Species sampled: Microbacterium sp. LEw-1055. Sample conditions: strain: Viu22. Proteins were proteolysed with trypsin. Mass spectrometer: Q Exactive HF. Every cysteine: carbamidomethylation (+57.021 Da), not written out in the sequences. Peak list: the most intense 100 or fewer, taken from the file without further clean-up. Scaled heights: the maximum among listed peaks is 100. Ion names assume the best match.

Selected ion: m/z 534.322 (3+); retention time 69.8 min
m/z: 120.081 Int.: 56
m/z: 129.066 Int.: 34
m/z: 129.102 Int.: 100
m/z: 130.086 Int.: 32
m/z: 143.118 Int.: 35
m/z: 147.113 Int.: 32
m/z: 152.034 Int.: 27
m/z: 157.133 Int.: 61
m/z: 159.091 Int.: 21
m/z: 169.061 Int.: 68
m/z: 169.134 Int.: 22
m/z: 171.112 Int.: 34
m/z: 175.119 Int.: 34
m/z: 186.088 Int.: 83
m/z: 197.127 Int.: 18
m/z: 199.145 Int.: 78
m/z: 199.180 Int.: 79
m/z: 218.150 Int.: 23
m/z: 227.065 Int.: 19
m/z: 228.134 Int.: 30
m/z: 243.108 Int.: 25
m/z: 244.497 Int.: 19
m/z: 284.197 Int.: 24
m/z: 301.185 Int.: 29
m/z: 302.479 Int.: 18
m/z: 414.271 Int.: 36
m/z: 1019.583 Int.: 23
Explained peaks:
147.11 → y1 +K
218.15 → y2 +A
414.27 → y4 +PV
186.09 → b2 +GQ
243.11 → b3 +G
129.10 → y1-H2O
130.09 → y1-NH3
169.06 → b2-NH3
228.13 → GVA internal
284.20 → GLL internal
Top hit: GQGLLIGVALQHPVAK
How sure: 0.90
Calculated mass: 1599.9461 Da
Order not fixed by the main ion series: G1-Q2, L4-H12, P13-V14